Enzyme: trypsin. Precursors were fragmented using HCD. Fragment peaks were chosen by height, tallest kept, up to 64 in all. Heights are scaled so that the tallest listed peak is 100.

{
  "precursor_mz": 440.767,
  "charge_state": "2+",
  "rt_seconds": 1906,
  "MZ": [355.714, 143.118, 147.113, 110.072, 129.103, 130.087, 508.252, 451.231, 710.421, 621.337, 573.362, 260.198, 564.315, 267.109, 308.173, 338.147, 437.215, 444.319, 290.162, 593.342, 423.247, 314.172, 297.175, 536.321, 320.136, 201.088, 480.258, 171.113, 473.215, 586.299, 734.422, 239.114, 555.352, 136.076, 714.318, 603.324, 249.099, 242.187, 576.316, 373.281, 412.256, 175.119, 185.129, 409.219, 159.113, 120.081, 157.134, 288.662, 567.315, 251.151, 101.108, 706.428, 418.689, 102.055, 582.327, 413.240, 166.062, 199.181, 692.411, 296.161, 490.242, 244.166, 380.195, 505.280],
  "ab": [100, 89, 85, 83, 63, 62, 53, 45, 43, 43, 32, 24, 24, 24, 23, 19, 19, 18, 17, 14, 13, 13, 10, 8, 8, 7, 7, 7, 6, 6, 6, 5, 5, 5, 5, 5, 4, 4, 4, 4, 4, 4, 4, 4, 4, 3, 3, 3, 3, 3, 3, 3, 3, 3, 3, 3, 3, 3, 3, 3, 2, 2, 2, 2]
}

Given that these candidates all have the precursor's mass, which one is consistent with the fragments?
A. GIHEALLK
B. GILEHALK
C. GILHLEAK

A
Matched fragment ions of the b and y series: 14 for A, 9 for B and 6 for C.

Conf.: confident
Annotation:
  101.108 Imm-K
  102.055 Imm-E
  110.072 Imm-H
  129.103 y1-H2O
  130.087 y1-NH3
  143.118 a2
  147.113 y1
  157.134 int(AL-CO)
  171.113 b2
  185.129 int(AL)
  201.088 int(EA)
  239.114 int(HE-CO)
  242.187 y2-H2O
  249.099 int(HE-H2O)
  251.151 int(IH)
  260.198 y2
  267.109 int(HE)
  290.162 b3-H2O
  296.161 int(EAL-H2O)
  308.173 b3
  314.172 int(EAL)
  320.136 int(HEA-H2O)
  338.147 int(HEA)
  355.714 y6++
  373.281 y3
  380.195 int(IHE)
  409.219 a4
  412.256 y7++
  437.215 b4
  444.319 y4
  451.231 int(IHEA)
  480.258 a5
  490.242 b5-H2O
  508.252 b5
  555.352 y5-H2O
  573.362 y5
  593.342 a6
  603.324 b6-H2O
  621.337 b6
  692.411 y6-H2O
  706.428 a7
  710.421 y6
  734.422 b7